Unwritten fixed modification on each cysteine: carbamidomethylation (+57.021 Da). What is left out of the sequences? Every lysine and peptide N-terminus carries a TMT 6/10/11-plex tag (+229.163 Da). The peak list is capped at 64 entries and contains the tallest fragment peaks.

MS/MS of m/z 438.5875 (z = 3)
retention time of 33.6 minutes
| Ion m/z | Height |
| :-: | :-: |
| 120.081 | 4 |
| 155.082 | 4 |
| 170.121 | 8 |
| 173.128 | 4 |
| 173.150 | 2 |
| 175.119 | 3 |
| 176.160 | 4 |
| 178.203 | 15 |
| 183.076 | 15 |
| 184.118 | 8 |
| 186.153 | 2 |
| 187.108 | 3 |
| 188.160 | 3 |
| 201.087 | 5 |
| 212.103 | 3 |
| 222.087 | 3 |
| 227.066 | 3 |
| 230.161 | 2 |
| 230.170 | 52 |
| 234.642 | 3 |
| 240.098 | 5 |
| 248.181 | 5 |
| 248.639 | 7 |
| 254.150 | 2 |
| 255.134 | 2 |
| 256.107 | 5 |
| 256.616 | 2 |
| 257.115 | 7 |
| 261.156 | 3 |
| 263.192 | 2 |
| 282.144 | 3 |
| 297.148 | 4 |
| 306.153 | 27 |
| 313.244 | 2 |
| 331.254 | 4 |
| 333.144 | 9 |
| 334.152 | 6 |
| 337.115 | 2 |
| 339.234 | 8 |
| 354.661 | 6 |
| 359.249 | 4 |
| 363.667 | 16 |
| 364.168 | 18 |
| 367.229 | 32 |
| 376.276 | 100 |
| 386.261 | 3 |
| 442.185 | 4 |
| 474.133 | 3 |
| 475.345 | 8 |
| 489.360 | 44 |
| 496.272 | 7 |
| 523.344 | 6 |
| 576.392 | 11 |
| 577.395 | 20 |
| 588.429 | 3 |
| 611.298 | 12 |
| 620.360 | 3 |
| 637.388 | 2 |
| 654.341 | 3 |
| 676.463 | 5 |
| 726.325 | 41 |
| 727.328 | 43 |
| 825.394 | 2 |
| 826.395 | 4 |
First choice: HEDDVLK
Posterior probability: 0.99
Mods: only the fixed ones | Molecular formula: C52[13C]8H98N12[15N]2O18 | Calculated monoisotopic mass: 1312.7393 Da | Cleavages seen: 6 of 6 | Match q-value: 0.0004 | From protein: Cytochrome P450 CYP4F15 (Cyp4f15, Q99N18) | Order taken from the database: none
Annotated peaks: y1 376.276; y2 489.360; y3 588.429; b1 367.229; b1++ 184.118; b2 496.272; b2++ 248.639; b3 611.298; b3++ 306.153; b4 726.325; b4++ 363.667; b5 825.394; y1-NH3 359.249; b3-H2O++ 297.148; b4-H2O++ 354.661; a1 339.234; whole tag 230.170

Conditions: Sample origin: Mus musculus. Sample details: run type: fraction series; material: liver; genotype: Hlcs floxed; time: 24 h fasted; tmt mix: eGFP-injected control and iCre-injected Hlcs liver knockout; fraction: 24. Cleaved with trypsin. The spectra come from Orbitrap Fusion Lumos, and fragmentation was by HCD.